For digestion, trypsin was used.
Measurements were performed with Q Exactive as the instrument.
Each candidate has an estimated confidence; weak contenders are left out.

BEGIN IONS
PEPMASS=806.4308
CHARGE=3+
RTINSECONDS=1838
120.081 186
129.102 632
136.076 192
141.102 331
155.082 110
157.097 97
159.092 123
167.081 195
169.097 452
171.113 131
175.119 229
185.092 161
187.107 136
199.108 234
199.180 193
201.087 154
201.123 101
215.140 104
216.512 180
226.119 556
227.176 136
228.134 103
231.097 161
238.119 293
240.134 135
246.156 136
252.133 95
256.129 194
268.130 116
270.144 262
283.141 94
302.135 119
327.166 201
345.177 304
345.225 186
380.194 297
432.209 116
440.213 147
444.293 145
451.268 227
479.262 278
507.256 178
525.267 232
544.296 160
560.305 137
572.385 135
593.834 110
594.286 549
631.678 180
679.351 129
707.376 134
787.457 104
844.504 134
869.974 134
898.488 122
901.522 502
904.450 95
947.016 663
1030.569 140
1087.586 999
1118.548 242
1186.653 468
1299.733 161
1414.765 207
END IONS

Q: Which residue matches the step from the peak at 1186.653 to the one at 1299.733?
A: Here the gap is 113.080, a match for leucine or isoleucine (L/I) with its residue mass of 113.084.

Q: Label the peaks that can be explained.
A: y1+ 175.119 | y2+ 246.156 | y3+ 345.225 | y4+ 444.293 | y5+ 572.385 | y8+ 844.504 | y9+ 901.522 | y9++ 451.268 | y10+ 1030.569 | y11+ 1087.586 | y11++ 544.296 | y12+ 1186.653 | y12++ 593.834 | y13+ 1299.733 | y14+ 1414.765 | y17++ 869.974 | y18++ 898.488 | y19++ 947.016 | b2+ 169.097 | b3+ 270.144 | b6+ 525.267 | b10+ 904.450 | b12+ 1118.548 | b3-H2O+ 252.133 | b6-H2O+ 507.256 | a2+ 141.102 | internal-VG-CO 129.102 | internal-PG 155.082 | internal-VG 157.097 | internal-PS-H2O 167.081 | internal-VA 171.113 | internal-PS 185.092 | internal-PT 199.108 | internal-PQ 226.119 | internal-QV 228.134 | internal-PSA-H2O 238.119 | internal-PSA 256.129 | internal-GPQ 283.141 | internal-PGPQ 380.194 | internal-PQVD 440.213 | internal-PGPQV 479.262 | internal-PGPQVD 594.286

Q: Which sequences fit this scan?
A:
  APTPSAPGPQVDIVGEGGSQKVVAR (99%)